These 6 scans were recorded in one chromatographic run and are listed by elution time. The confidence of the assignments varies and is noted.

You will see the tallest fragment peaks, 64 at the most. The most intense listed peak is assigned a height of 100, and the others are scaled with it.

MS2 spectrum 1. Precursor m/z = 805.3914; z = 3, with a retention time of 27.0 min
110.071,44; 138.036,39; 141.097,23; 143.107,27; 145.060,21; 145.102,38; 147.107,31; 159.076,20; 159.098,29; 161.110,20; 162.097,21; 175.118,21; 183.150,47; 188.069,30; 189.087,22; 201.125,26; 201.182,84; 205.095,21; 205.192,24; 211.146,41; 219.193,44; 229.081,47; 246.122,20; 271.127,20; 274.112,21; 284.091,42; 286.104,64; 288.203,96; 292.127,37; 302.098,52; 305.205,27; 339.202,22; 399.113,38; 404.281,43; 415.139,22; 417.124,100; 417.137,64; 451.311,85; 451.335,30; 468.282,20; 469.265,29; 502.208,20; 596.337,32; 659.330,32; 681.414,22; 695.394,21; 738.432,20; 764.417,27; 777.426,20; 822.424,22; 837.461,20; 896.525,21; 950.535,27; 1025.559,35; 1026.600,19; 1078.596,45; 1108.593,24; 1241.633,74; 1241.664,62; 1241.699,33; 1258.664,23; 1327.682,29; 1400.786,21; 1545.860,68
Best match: (+304.21)-VGFSAASGQQYQSHELQSW, probability 0.60
Peak identities:
110.071,44 [immonium H]; 138.036,39 [unassigned]; 141.097,23 [unassigned]; 143.107,27 [unassigned]; 145.060,21 [unassigned]; 145.102,38 [unassigned]; 147.107,31 [unassigned]; 159.076,20 [unassigned]; 159.098,29 [unassigned]; 161.110,20 [unassigned]; 162.097,21 [unassigned]; 175.118,21 [unassigned]; 183.150,47 [unassigned]; 188.069,30 [unassigned]; 189.087,22 [unassigned]; 201.125,26 [unassigned]; 201.182,84 [unassigned]; 205.095,21 [y1]; 205.192,24 [unassigned]; 211.146,41 [unassigned]; 219.193,44 [unassigned]; 229.081,47 [unassigned]; 246.122,20 [unassigned]; 271.127,20 [unassigned]; 274.112,21 [y2-H2O]; 284.091,42 [unassigned]; 286.104,64 [unassigned]; 288.203,96 [unassigned]; 292.127,37 [y2]; 302.098,52 [unassigned]; 305.205,27 [unassigned]; 339.202,22 [unassigned]; 399.113,38 [unassigned]; 404.281,43 [b1]; 415.139,22 [unassigned]; 417.124,100 [unassigned]; 417.137,64 [unassigned]; 451.311,85 [unassigned]; 451.335,30 [unassigned]; 468.282,20 [unassigned]; 469.265,29 [unassigned]; 502.208,20 [unassigned]; 596.337,32 [unassigned]; 659.330,32 [unassigned]; 681.414,22 [unassigned]; 695.394,21 [b4]; 738.432,20 [unassigned]; 764.417,27 [unassigned]; 777.426,20 [unassigned]; 822.424,22 [unassigned]; 837.461,20 [b6]; 896.525,21 [unassigned]; 950.535,27 [unassigned]; 1025.559,35 [unassigned]; 1026.600,19 [unassigned]; 1078.596,45 [unassigned]; 1108.593,24 [unassigned]; 1241.633,74 [unassigned]; 1241.664,62 [unassigned]; 1241.699,33 [unassigned]; 1258.664,23 [unassigned]; 1327.682,29 [unassigned]; 1400.786,21 [unassigned]; 1545.860,68 [unassigned]

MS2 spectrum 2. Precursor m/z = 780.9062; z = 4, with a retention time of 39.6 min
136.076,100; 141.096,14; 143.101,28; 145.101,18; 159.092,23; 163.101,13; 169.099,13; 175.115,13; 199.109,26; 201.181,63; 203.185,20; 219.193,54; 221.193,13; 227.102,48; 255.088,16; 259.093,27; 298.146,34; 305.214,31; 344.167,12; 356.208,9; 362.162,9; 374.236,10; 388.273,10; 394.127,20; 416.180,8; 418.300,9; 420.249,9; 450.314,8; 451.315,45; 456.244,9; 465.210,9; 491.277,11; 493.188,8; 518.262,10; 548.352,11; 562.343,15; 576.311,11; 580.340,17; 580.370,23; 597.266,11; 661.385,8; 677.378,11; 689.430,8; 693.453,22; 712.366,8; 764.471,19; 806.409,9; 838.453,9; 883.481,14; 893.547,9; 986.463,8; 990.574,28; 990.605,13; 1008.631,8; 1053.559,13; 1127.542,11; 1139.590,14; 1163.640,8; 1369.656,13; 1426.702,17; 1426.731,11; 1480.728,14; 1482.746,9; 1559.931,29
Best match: TGYEK(+304.21)DELEGIVYDDVPEALEK(+304.21), probability 0.90
Calculated mass: 3119.6012 Da; Share of listed intensity explained: 34%
Peak identities:
136.076,100 [immonium Y]; 141.096,14 [unassigned]; 143.101,28 [unassigned]; 145.101,18 [unassigned]; 159.092,23 [unassigned]; 163.101,13 [unassigned]; 169.099,13 [unassigned]; 175.115,13 [unassigned]; 199.109,26 [unassigned]; 201.181,63 [unassigned]; 203.185,20 [unassigned]; 219.193,54 [unassigned]; 221.193,13 [unassigned]; 227.102,48 [unassigned]; 255.088,16 [unassigned]; 259.093,27 [unassigned]; 298.146,34 [unassigned]; 305.214,31 [whole tag]; 344.167,12 [unassigned]; 356.208,9 [unassigned]; 362.162,9 [unassigned]; 374.236,10 [y4-NH3 2+]; 388.273,10 [unassigned]; 394.127,20 [unassigned]; 416.180,8 [unassigned]; 418.300,9 [unassigned]; 420.249,9 [unassigned]; 450.314,8 [unassigned]; 451.315,45 [y1]; 456.244,9 [unassigned]; 465.210,9 [unassigned]; 491.277,11 [unassigned]; 493.188,8 [VYDD internal]; 518.262,10 [unassigned]; 548.352,11 [unassigned]; 562.343,15 [y2-H2O]; 576.311,11 [unassigned]; 580.340,17 [unassigned]; 580.370,23 [y2]; 597.266,11 [unassigned]; 661.385,8 [unassigned]; 677.378,11 [EK(+304.21)D internal]; 689.430,8 [unassigned]; 693.453,22 [y3]; 712.366,8 [unassigned]; 764.471,19 [y4]; 806.409,9 [EK(+304.21)DE internal]; 838.453,9 [unassigned]; 883.481,14 [b5]; 893.547,9 [unassigned]; 986.463,8 [unassigned]; 990.574,28 [y6]; 990.605,13 [unassigned]; 1008.631,8 [unassigned]; 1053.559,13 [y16-NH3 2+]; 1127.542,11 [b7]; 1139.590,14 [unassigned]; 1163.640,8 [unassigned]; 1369.656,13 [b9]; 1426.702,17 [b10]; 1426.731,11 [unassigned]; 1480.728,14 [unassigned]; 1482.746,9 [y10]; 1559.931,29 [unassigned]

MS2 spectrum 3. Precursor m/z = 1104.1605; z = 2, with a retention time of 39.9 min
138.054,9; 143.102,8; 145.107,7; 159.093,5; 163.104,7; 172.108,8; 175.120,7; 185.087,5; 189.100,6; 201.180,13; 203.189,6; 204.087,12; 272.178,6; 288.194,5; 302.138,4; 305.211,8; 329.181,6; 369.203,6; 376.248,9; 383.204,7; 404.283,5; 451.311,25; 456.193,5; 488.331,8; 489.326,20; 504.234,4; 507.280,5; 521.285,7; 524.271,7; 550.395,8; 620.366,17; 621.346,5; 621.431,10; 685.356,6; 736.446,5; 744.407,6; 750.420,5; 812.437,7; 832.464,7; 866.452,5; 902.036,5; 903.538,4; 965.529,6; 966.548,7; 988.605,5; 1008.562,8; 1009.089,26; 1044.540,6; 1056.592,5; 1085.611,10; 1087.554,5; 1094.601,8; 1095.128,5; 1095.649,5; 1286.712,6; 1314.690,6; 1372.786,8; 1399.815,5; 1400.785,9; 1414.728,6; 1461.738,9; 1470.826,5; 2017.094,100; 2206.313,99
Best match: (+304.21)-AIMPDIVNQLANAVK(+304.21) isolated at M+2, probability 0.50 or (+304.21)-AIMPDIVNQLAN(+0.98)AVK(+304.21) isolated at M+1, probability 0.50
Either deamidation, or the instrument picked a heavier isotope.
Species: Arachis hypogaea
Peak identities (top candidate):
138.054,9 [unassigned]; 143.102,8 [unassigned]; 145.107,7 [unassigned]; 159.093,5 [unassigned]; 163.104,7 [unassigned]; 172.108,8 [unassigned]; 175.120,7 [unassigned]; 185.087,5 [unassigned]; 189.100,6 [unassigned]; 201.180,13 [unassigned]; 203.189,6 [unassigned]; 204.087,12 [unassigned]; 272.178,6 [unassigned]; 288.194,5 [unassigned]; 302.138,4 [unassigned]; 305.211,8 [whole tag]; 329.181,6 [unassigned]; 369.203,6 [unassigned]; 376.248,9 [b1]; 383.204,7 [unassigned]; 404.283,5 [unassigned]; 451.311,25 [y1]; 456.193,5 [unassigned]; 488.331,8 [unassigned]; 489.326,20 [b2]; 504.234,4 [unassigned]; 507.280,5 [unassigned]; 521.285,7 [unassigned]; 524.271,7 [unassigned]; 550.395,8 [y2]; 620.366,17 [b3]; 621.346,5 [unassigned]; 621.431,10 [y3]; 685.356,6 [unassigned]; 736.446,5 [unassigned]; 744.407,6 [unassigned]; 750.420,5 [unassigned]; 812.437,7 [unassigned]; 832.464,7 [b5]; 866.452,5 [unassigned]; 902.036,5 [unassigned]; 903.538,4 [unassigned]; 965.529,6 [unassigned]; 966.548,7 [unassigned]; 988.605,5 [unassigned]; 1008.562,8 [unassigned]; 1009.089,26 [unassigned]; 1044.540,6 [unassigned]; 1056.592,5 [unassigned]; 1085.611,10 [unassigned]; 1087.554,5 [unassigned]; 1094.601,8 [unassigned]; 1095.128,5 [unassigned]; 1095.649,5 [unassigned]; 1286.712,6 [b9]; 1314.690,6 [unassigned]; 1372.786,8 [unassigned]; 1399.815,5 [b10]; 1400.785,9 [unassigned]; 1414.728,6 [unassigned]; 1461.738,9 [unassigned]; 1470.826,5 [b11]; 2017.094,100 [unassigned]; 2206.313,99 [unassigned]

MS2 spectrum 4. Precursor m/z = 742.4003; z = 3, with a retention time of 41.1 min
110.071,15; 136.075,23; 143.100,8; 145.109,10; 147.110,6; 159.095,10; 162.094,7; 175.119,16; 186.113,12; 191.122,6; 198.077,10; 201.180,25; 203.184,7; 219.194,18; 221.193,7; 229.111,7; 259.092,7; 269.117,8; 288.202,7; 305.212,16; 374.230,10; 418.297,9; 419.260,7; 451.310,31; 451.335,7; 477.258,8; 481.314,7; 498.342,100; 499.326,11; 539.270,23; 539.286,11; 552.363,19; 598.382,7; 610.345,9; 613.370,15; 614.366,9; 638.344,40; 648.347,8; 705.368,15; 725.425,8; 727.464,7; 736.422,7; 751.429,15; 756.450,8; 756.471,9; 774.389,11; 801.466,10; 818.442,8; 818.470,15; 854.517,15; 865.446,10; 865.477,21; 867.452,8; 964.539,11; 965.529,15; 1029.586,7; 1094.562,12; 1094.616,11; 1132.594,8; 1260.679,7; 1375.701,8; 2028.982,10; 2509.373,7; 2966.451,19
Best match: (+304.21)-SM(+15.99)VINVEYN(+0.98)QLDPLLR, probability 0.65 or (+304.21)-SM(+15.99)VINVEYNQLDPLLR isolated at M+1, probability 0.15
Either deamidation, or the instrument picked a heavier isotope.
Peak identities (top candidate):
110.071,15 [unassigned]; 136.075,23 [immonium Y]; 143.100,8 [unassigned]; 145.109,10 [unassigned]; 147.110,6 [unassigned]; 159.095,10 [unassigned]; 162.094,7 [unassigned]; 175.119,16 [y1]; 186.113,12 [unassigned]; 191.122,6 [unassigned]; 198.077,10 [unassigned]; 201.180,25 [unassigned]; 203.184,7 [unassigned]; 219.194,18 [unassigned]; 221.193,7 [unassigned]; 229.111,7 [unassigned]; 259.092,7 [unassigned]; 269.117,8 [unassigned]; 288.202,7 [y2]; 305.212,16 [whole tag]; 374.230,10 [unassigned]; 418.297,9 [unassigned]; 419.260,7 [unassigned]; 451.310,31 [unassigned]; 451.335,7 [unassigned]; 477.258,8 [unassigned]; 481.314,7 [y4-NH3]; 498.342,100 [y4]; 499.326,11 [unassigned]; 539.270,23 [unassigned]; 539.286,11 [b2]; 552.363,19 [unassigned]; 598.382,7 [unassigned]; 610.345,9 [a3]; 613.370,15 [y5]; 614.366,9 [unassigned]; 638.344,40 [b3]; 648.347,8 [unassigned]; 705.368,15 [unassigned]; 725.425,8 [unassigned]; 727.464,7 [unassigned]; 736.422,7 [unassigned]; 751.429,15 [b4]; 756.450,8 [unassigned]; 756.471,9 [unassigned]; 774.389,11 [unassigned]; 801.466,10 [unassigned]; 818.442,8 [unassigned]; 818.470,15 [unassigned]; 854.517,15 [y7]; 865.446,10 [unassigned]; 865.477,21 [b5]; 867.452,8 [unassigned]; 964.539,11 [b6]; 965.529,15 [unassigned]; 1029.586,7 [b7-CH4SO]; 1094.562,12 [unassigned]; 1094.616,11 [unassigned]; 1132.594,8 [y9]; 1260.679,7 [unassigned]; 1375.701,8 [unassigned]; 2028.982,10 [unassigned]; 2509.373,7 [unassigned]; 2966.451,19 [unassigned]

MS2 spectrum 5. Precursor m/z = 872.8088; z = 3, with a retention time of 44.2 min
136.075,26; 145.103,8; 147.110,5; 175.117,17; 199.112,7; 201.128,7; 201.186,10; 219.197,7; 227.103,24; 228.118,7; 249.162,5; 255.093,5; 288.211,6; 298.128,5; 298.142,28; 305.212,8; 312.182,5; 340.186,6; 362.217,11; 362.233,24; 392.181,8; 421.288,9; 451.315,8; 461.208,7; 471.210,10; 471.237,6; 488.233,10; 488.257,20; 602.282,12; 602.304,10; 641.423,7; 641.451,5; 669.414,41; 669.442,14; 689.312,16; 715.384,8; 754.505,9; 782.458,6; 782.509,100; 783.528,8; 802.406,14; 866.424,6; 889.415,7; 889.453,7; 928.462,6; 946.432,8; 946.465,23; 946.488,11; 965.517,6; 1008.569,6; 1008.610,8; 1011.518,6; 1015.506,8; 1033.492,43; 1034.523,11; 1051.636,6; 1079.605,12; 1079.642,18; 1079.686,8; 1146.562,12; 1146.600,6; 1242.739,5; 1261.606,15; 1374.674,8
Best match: (+304.21)-GPPILPEAYLDISGSSINPSER, probability 0.99
Calculated mass: 2615.3750 Da; Share of listed intensity explained: 59%
Peak identities:
136.075,26 [immonium Y]; 145.103,8 [unassigned]; 147.110,5 [unassigned]; 175.117,17 [y1]; 199.112,7 [unassigned]; 201.128,7 [unassigned]; 201.186,10 [unassigned]; 219.197,7 [unassigned]; 227.103,24 [PE internal]; 228.118,7 [unassigned]; 249.162,5 [unassigned]; 255.093,5 [unassigned]; 288.211,6 [unassigned]; 298.128,5 [unassigned]; 298.142,28 [PEA internal]; 305.212,8 [whole tag]; 312.182,5 [unassigned]; 340.186,6 [LPE internal]; 362.217,11 [unassigned]; 362.233,24 [b1]; 392.181,8 [YLD internal]; 421.288,9 [unassigned]; 451.315,8 [unassigned]; 461.208,7 [unassigned]; 471.210,10 [unassigned]; 471.237,6 [unassigned]; 488.233,10 [unassigned]; 488.257,20 [unassigned]; 602.282,12 [y5]; 602.304,10 [unassigned]; 641.423,7 [unassigned]; 641.451,5 [unassigned]; 669.414,41 [b4]; 669.442,14 [unassigned]; 689.312,16 [PEAYLD internal]; 715.384,8 [y6]; 754.505,9 [unassigned]; 782.458,6 [unassigned]; 782.509,100 [b5]; 783.528,8 [unassigned]; 802.406,14 [y7]; 866.424,6 [unassigned]; 889.415,7 [unassigned]; 889.453,7 [y8]; 928.462,6 [y9-H2O]; 946.432,8 [unassigned]; 946.465,23 [y9]; 946.488,11 [unassigned]; 965.517,6 [unassigned]; 1008.569,6 [unassigned]; 1008.610,8 [b7]; 1011.518,6 [unassigned]; 1015.506,8 [unassigned]; 1033.492,43 [y10]; 1034.523,11 [unassigned]; 1051.636,6 [unassigned]; 1079.605,12 [unassigned]; 1079.642,18 [b8]; 1079.686,8 [unassigned]; 1146.562,12 [y11]; 1146.600,6 [unassigned]; 1242.739,5 [unassigned]; 1261.606,15 [y12]; 1374.674,8 [y13]

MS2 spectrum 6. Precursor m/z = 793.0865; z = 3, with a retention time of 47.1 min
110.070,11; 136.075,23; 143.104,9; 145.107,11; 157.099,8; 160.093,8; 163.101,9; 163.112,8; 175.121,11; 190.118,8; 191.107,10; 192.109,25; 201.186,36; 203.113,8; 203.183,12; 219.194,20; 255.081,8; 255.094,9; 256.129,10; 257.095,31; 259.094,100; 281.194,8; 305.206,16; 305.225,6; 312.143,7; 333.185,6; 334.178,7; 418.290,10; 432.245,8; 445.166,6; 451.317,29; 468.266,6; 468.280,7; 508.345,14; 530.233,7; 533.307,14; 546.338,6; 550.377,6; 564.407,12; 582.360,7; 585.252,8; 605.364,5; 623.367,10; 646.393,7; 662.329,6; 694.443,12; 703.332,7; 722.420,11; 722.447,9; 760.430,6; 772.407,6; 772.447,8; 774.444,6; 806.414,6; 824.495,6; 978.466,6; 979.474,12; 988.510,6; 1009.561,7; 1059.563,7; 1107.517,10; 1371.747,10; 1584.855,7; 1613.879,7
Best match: (+304.21)-YLLEQGFLEGDC(+57.02)LTVTGR isolated at M+2, probability 0.55 or (+304.21)-YLLEQ(+0.98)GFLEGDC(+57.02)LTVTGR isolated at M+1, probability 0.30
Either deamidation, or the instrument picked a heavier isotope.
Peak identities (top candidate):
110.070,11 [unassigned]; 136.075,23 [immonium Y]; 143.104,9 [unassigned]; 145.107,11 [unassigned]; 157.099,8 [unassigned]; 160.093,8 [unassigned]; 163.101,9 [unassigned]; 163.112,8 [unassigned]; 175.121,11 [y1]; 190.118,8 [unassigned]; 191.107,10 [unassigned]; 192.109,25 [unassigned]; 201.186,36 [unassigned]; 203.113,8 [unassigned]; 203.183,12 [unassigned]; 219.194,20 [unassigned]; 255.081,8 [unassigned]; 255.094,9 [unassigned]; 256.129,10 [unassigned]; 257.095,31 [unassigned]; 259.094,100 [unassigned]; 281.194,8 [unassigned]; 305.206,16 [unassigned]; 305.225,6 [unassigned]; 312.143,7 [unassigned]; 333.185,6 [y3]; 334.178,7 [unassigned]; 418.290,10 [unassigned]; 432.245,8 [unassigned]; 445.166,6 [unassigned]; 451.317,29 [unassigned]; 468.266,6 [unassigned]; 468.280,7 [b1]; 508.345,14 [unassigned]; 530.233,7 [unassigned]; 533.307,14 [y5]; 546.338,6 [unassigned]; 550.377,6 [unassigned]; 564.407,12 [unassigned]; 582.360,7 [unassigned]; 585.252,8 [unassigned]; 605.364,5 [unassigned]; 623.367,10 [unassigned]; 646.393,7 [y6]; 662.329,6 [unassigned]; 694.443,12 [b3]; 703.332,7 [unassigned]; 722.420,11 [unassigned]; 722.447,9 [unassigned]; 760.430,6 [unassigned]; 772.407,6 [unassigned]; 772.447,8 [unassigned]; 774.444,6 [unassigned]; 806.414,6 [y7]; 824.495,6 [unassigned]; 978.466,6 [y9]; 979.474,12 [y9 iso1]; 988.510,6 [unassigned]; 1009.561,7 [unassigned]; 1059.563,7 [unassigned]; 1107.517,10 [y10]; 1371.747,10 [unassigned]; 1584.855,7 [unassigned]; 1613.879,7 [unassigned]

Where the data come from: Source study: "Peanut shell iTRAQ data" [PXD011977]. The material is from Arachis hypogaea. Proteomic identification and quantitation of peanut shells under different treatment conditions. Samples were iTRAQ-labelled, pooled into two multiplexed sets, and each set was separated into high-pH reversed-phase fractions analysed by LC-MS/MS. Conditions of this sample: run type: fraction series; material: shell; extract: high-pH reversed-phase peptide fraction; itraq channels: mixed treatment conditions. Proteolysis: trypsin. Instrument for these spectra: TripleTOF 5600.